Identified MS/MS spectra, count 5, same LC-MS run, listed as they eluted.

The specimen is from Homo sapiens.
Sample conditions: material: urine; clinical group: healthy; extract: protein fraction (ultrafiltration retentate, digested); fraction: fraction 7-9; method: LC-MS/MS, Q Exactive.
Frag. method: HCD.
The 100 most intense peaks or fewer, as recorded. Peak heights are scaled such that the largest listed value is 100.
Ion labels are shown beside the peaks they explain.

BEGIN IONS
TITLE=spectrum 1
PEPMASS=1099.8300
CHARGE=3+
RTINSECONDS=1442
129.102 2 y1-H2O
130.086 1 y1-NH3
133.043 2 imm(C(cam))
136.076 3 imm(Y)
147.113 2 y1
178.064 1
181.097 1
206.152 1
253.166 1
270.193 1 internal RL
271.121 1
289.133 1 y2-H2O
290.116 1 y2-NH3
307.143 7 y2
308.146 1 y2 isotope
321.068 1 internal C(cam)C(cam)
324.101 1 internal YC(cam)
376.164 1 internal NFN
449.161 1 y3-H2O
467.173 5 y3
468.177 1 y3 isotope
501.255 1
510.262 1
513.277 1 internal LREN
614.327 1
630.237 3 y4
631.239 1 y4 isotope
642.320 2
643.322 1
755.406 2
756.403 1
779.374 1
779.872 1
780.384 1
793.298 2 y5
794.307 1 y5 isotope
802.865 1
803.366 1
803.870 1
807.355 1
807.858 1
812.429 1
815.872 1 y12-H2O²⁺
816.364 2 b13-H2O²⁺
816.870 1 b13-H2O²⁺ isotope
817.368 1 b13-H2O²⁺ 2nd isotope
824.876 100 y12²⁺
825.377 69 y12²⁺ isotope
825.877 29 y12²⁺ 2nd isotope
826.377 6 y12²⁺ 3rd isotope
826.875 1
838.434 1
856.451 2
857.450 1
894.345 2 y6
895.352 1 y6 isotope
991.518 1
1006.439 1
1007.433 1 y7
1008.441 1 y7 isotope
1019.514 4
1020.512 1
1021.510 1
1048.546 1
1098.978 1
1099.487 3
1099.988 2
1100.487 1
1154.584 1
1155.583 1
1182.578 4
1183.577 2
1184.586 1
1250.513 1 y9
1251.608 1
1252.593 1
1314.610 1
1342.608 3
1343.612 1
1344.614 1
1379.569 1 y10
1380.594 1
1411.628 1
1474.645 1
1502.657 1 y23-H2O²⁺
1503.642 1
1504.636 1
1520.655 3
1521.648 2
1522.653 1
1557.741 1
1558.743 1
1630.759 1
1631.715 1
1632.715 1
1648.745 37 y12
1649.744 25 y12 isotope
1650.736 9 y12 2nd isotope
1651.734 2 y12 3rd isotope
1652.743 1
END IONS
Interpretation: KFEHC(cam)NFNDVTTRLRENELTYYC(cam)C(cam)K
Confidence in the match: 90%
Modified residues: carbamidomethylation on C5, carbamidomethylation on C23 and carbamidomethylation on C24
Precursor mass error: -3.6 ppm
Neutral mass: 3296.468 Da
Order not shown by the fragments: K1-R13, L14-R15, N17-E18

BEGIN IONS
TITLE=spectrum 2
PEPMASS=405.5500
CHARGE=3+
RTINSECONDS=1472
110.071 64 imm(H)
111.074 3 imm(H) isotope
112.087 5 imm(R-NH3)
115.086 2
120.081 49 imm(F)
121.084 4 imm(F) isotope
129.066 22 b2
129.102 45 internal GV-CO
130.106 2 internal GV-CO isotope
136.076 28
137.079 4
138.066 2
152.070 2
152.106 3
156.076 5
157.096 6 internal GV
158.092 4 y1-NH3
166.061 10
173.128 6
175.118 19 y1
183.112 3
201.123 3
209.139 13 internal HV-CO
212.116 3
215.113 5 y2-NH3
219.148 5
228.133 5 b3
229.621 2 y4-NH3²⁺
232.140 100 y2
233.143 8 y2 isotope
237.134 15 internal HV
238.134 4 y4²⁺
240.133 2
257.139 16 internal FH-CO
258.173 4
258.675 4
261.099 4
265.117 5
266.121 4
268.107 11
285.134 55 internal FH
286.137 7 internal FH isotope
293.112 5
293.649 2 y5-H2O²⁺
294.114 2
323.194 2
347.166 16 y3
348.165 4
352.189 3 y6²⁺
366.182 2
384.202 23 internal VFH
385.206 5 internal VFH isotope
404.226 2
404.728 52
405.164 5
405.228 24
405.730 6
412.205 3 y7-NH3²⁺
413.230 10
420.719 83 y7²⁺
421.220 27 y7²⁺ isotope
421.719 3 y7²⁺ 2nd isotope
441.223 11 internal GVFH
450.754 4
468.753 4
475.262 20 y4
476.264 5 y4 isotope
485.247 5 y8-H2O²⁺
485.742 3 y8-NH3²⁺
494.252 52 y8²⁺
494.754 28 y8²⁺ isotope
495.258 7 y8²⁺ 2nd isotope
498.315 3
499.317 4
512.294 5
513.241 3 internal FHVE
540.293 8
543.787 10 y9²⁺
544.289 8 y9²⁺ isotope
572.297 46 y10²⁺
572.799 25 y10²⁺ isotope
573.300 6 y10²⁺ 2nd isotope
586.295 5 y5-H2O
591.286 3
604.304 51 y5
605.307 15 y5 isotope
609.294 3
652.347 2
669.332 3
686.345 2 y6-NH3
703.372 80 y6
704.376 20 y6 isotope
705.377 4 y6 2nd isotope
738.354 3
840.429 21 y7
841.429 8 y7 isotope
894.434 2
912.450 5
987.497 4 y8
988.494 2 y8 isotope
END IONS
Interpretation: AGVFHVEKN(deam)GR
Confidence in the match: 90%
Modified residues: deamidation on N9
Precursor mass error: +6.4 ppm
Neutral mass: 1213.628 Da
Order not shown by the fragments: none

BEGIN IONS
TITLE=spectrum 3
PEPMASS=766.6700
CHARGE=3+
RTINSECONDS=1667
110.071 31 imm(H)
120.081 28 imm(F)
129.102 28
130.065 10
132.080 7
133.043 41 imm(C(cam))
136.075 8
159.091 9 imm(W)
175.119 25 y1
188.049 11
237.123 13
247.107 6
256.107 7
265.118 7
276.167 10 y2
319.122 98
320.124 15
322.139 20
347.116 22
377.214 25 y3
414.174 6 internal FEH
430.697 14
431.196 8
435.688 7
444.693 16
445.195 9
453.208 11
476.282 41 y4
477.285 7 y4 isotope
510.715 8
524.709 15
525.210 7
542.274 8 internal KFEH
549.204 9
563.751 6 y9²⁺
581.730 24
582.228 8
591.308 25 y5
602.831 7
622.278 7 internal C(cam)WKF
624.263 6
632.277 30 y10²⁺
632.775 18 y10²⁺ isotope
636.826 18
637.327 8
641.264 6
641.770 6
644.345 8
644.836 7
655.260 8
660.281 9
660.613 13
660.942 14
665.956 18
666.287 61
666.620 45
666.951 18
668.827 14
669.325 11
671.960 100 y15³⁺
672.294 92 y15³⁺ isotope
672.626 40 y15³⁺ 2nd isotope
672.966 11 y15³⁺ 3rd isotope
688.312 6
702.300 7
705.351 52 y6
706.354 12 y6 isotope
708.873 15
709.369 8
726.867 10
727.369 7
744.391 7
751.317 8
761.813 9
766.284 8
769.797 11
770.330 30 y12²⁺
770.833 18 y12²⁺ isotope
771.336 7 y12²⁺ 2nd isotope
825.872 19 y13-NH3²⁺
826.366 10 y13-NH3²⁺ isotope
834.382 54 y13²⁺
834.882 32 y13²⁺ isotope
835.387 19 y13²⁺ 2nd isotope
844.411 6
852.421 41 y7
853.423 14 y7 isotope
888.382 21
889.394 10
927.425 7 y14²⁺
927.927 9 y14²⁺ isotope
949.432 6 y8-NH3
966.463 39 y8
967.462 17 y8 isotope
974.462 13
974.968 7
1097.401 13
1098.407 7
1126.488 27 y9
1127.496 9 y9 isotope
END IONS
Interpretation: (ac)-NKC(cam)WKFEHC(cam)NFNDVTTR
Confidence in the match: 90%
Modified residues: acetylation on the N-terminus, carbamidomethylation on C3 and carbamidomethylation on C9
Precursor mass error: -9.8 ppm
Neutral mass: 2296.988 Da
Order not shown by the fragments: N1-K2, F6-E7

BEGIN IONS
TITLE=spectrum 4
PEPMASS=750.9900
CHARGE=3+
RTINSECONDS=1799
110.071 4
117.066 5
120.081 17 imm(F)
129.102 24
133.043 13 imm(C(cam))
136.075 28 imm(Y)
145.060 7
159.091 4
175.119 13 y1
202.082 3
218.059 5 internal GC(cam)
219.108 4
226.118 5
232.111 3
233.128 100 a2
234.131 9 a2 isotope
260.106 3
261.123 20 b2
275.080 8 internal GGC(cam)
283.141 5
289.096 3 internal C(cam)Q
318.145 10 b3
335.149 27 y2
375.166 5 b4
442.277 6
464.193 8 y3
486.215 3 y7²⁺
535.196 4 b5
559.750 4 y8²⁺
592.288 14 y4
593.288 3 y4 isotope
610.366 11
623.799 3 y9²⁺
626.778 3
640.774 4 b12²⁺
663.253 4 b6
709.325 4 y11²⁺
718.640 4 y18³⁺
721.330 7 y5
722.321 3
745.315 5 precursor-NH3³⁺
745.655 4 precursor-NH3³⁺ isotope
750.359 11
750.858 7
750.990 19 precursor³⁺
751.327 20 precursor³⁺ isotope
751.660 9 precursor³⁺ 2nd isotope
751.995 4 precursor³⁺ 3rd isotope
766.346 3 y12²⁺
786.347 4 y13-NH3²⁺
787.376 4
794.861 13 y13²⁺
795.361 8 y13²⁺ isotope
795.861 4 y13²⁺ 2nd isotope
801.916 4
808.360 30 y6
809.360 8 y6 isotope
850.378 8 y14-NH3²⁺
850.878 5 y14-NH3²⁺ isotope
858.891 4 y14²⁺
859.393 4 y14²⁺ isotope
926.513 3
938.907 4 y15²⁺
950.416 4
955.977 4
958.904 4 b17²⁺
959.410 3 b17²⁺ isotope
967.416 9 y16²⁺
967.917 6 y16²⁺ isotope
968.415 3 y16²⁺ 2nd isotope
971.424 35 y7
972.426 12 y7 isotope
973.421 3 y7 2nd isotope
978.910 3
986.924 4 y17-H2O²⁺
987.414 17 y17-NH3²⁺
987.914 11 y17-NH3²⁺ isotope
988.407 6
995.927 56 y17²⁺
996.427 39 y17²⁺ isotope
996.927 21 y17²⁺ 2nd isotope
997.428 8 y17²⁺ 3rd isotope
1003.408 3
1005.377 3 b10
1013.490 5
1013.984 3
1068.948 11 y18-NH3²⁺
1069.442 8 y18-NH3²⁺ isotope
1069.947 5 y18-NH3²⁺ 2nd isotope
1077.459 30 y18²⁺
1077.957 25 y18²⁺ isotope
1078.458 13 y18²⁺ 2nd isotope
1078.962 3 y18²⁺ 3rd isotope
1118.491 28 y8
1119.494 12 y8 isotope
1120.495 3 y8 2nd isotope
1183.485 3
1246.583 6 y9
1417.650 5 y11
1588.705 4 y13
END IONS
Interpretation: PYGGC(cam)QGNGNKFYSEKEC(cam)R
Confidence in the match: 90%
Modified residues: carbamidomethylation on C5 and carbamidomethylation on C18
Precursor mass error: -4.5 ppm
Neutral mass: 2249.948 Da
Order not shown by the fragments: G9-N10

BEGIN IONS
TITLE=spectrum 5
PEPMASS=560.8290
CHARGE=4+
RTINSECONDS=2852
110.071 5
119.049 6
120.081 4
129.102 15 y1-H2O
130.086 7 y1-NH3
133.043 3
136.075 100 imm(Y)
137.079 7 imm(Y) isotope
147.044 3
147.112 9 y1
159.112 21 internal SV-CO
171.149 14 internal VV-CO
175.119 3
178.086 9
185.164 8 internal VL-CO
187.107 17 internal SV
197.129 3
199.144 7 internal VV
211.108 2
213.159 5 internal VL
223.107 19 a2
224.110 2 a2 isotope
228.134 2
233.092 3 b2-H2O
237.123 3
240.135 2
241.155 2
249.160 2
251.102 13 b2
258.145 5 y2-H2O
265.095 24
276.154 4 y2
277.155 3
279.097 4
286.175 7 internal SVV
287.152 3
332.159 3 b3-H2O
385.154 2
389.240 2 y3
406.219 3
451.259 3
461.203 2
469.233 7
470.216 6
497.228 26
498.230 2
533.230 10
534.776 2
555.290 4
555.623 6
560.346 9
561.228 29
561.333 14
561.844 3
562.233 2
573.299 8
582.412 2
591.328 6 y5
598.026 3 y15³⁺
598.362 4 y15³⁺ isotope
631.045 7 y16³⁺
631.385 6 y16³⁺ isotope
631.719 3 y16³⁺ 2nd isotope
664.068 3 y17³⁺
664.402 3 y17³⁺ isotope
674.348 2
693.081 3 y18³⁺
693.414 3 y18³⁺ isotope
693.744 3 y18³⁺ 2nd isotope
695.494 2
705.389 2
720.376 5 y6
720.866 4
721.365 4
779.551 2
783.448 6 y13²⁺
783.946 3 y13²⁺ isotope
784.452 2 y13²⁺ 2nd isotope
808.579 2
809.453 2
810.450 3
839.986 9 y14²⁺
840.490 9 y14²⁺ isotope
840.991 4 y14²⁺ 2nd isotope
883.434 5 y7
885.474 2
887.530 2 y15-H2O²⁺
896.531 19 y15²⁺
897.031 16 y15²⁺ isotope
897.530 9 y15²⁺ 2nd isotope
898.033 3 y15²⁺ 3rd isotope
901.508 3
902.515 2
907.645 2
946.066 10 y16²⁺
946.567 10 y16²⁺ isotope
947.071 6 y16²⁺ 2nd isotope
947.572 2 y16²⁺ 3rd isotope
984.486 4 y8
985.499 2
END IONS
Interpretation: YSVVLLLRLAKTYETTLEK
Confidence in the match: 99%
Modified residues: none
Precursor mass error: +1.8 ppm
Neutral mass: 2239.287 Da
Order not shown by the fragments: L7-K11